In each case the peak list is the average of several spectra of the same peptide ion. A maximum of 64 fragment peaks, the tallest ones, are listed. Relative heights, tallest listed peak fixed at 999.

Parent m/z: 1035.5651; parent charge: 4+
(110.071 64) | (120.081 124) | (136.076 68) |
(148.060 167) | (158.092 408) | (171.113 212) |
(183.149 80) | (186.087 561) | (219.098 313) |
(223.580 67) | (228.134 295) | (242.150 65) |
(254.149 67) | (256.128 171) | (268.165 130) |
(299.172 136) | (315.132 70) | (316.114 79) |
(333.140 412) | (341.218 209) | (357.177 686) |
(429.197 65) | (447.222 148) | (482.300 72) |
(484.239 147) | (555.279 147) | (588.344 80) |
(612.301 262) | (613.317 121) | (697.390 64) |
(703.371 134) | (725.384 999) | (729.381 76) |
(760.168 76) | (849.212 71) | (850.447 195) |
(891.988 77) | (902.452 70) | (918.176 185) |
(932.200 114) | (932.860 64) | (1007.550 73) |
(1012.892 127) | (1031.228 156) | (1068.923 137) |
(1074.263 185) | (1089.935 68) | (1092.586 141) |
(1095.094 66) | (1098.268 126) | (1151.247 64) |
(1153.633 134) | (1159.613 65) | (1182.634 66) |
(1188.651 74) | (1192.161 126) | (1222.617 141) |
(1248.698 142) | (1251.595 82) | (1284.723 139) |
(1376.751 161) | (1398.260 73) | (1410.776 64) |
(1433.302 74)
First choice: IGADPTGLPFNSVIALELHGGKPLSPLVNAGAIATTSLINAE 90%
PTMs: none; Elemental formula: C186H304N48O58; Share of listed intensity explained: 62%; Bond coverage: 12 of 41; Protein: Glutaminase 1 (glsA1, P77454); Order not fixed by the main ion series: I1-G2, P5-T6, P9-V28, N29-G31, A32-I33, A34-I39
Interpreted peaks:
(110.071 64) [immonium H] | (120.081 124) [immonium F] | (136.076 68) [unknown] |
(148.060 167) [y1] | (158.092 408) [NA-CO internal] | (171.113 212) [b2] |
(183.149 80) [unknown] | (186.087 561) [NA internal] | (219.098 313) [y2] |
(223.580 67) [unknown] | (228.134 295) [IN internal] | (242.150 65) [b3] |
(254.149 67) [unknown] | (256.128 171) [PTG internal] | (268.165 130) [GLP internal] |
(299.172 136) [INA internal] | (315.132 70) [y3-H2O] | (316.114 79) [y3-NH3] |
(333.140 412) [y3] | (341.218 209) [LIN internal] | (357.177 686) [b4] |
(429.197 65) [y4-NH3] | (447.222 148) [unknown] | (482.300 72) [unknown] |
(484.239 147) [unknown] | (555.279 147) [b6] | (588.344 80) [unknown] |
(612.301 262) [b7] | (613.317 121) [unknown] | (697.390 64) [a8] |
(703.371 134) [unknown] | (725.384 999) [b8] | (729.381 76) [y7-H2O] |
(760.168 76) [unknown] | (849.212 71) [unknown] | (850.447 195) [unknown] |
(891.988 77) [unknown] | (902.452 70) [y9-NH3] | (918.176 185) [unknown] |
(932.200 114) [b28+++] | (932.860 64) [unknown] | (1007.550 73) [unknown] |
(1012.892 127) [b31+++] | (1031.228 156) [unknown] | (1068.923 137) [unknown] |
(1074.263 185) [b33+++] | (1089.935 68) [unknown] | (1092.586 141) [unknown] |
(1095.094 66) [unknown] | (1098.268 126) [unknown] | (1151.247 64) [unknown] |
(1153.633 134) [unknown] | (1159.613 65) [unknown] | (1182.634 66) [unknown] |
(1188.651 74) [unknown] | (1192.161 126) [unknown] | (1222.617 141) [unknown] |
(1248.698 142) [unknown] | (1251.595 82) [unknown] | (1284.723 139) [unknown] |
(1376.751 161) [unknown] | (1398.260 73) [unknown] | (1410.776 64) [unknown] |
(1433.302 74) [unknown]

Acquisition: Species of origin: Escherichia coli. Fragmentation: HCD.